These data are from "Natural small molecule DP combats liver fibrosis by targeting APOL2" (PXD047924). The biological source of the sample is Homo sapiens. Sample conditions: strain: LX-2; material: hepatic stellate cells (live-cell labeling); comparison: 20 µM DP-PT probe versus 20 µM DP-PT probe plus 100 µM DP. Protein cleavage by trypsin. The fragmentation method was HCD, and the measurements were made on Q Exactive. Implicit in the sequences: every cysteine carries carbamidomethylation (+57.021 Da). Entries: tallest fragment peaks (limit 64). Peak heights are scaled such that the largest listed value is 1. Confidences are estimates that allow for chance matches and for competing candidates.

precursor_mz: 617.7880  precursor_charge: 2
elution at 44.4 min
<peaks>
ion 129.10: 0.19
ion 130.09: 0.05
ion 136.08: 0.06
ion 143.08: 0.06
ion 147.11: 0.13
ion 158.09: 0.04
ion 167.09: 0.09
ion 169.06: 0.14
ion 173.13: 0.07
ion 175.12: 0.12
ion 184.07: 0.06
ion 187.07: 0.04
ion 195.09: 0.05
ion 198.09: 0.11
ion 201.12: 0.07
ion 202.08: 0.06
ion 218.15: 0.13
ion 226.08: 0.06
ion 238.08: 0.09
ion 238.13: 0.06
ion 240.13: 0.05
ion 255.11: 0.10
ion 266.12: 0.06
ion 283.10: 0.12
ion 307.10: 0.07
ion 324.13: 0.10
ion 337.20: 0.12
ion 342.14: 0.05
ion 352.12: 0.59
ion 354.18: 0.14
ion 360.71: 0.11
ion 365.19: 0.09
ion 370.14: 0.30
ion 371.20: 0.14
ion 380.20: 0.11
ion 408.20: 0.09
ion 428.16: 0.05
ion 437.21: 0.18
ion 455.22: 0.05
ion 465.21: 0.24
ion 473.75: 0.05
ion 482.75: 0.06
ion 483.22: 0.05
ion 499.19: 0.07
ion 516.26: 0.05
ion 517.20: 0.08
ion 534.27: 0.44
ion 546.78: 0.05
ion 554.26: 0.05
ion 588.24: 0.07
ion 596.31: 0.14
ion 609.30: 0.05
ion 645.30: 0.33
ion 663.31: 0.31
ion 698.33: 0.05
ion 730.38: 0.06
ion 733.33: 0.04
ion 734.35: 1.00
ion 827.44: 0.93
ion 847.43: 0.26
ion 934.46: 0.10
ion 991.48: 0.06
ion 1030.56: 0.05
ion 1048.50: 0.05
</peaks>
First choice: EGGGSLAEYH[+15.9949]AK
Confidence in the match: 0.90
Modifications: oxidation on H10
Precursor error: -0.9 ppm
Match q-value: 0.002
From protein: Apolipoprotein A-I (APOA1, P15497)
Residues: 206-217
Protein's organism: Bos taurus
Observed mass: 1233.561 Da
Order not shown by the fragments: E1-G2
Ion assignments: 129.10 = y1-H2O, 130.09 = y1-NH3, 136.08 = immonium Y, 147.11 = y1, 169.06 = b2-H2O, 184.07 = internal GGS-H2O, 187.07 = b2, 201.12 = y2-NH3, 202.08 = internal GGS, 218.15 = y2, 226.08 = b3-H2O, 283.10 = b4-H2O, 354.18 = y3-NH3, 370.14 = b5-H2O, 371.20 = y3, 483.22 = b6-H2O, 516.26 = y4-H2O, 517.20 = internal AEYH[+15.9949], 534.27 = y4, 554.26 = b7-H2O, 645.30 = y5-H2O, 663.31 = y5, 734.35 = y6, 847.43 = y7, 934.46 = y8, 991.48 = y9, 1048.50 = y10